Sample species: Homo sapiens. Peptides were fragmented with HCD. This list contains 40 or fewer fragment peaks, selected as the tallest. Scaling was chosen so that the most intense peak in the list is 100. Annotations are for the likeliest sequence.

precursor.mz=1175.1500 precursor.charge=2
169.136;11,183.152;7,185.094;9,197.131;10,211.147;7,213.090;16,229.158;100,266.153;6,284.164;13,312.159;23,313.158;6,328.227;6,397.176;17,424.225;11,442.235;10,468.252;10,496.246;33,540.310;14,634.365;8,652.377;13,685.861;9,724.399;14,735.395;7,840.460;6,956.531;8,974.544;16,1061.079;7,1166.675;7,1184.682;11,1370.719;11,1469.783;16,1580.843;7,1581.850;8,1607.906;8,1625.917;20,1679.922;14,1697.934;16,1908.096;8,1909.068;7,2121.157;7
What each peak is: y2 +PL at 229.158, y3 +V at 328.227, y5 +PD at 540.310, y7 +PS at 724.399, y16 at 1697.934, y18 +PL at 1908.096, b5 at 442.235, b7 +PL at 652.377, b16 at 1625.917, b21 at 2121.157, b21^2+ at 1061.079, y2-H2O at 211.147, y16-H2O at 1679.922, y16-H2O^2+ at 840.460, b5-H2O at 424.225, b7-H2O at 634.365, b16-H2O at 1607.906, internal PV-CO at 169.136, internal SP at 185.094, internal PV at 197.131, internal PD at 213.090, internal SPV-H2O at 266.153, internal SPV at 284.164, internal PDV at 312.159, internal PSPD at 397.176, internal PSPDV at 496.246
Possible sequences:
1. ASSPVPLPPVTHLDLTPSPDVPL (prob. 0.90)
Theoretical neutral mass: 2348.2628 Da | Precursor mass error: +9.7 ppm | Explained intensity: 76% | Protein: Legumain (LGMN, Q99538) | Location: 290-312 | Protein's organism: Homo sapiens | Order not shown by the fragments: A1-V5, P6-L7, P8-T16, P17-S18, P19-D20, P22-L23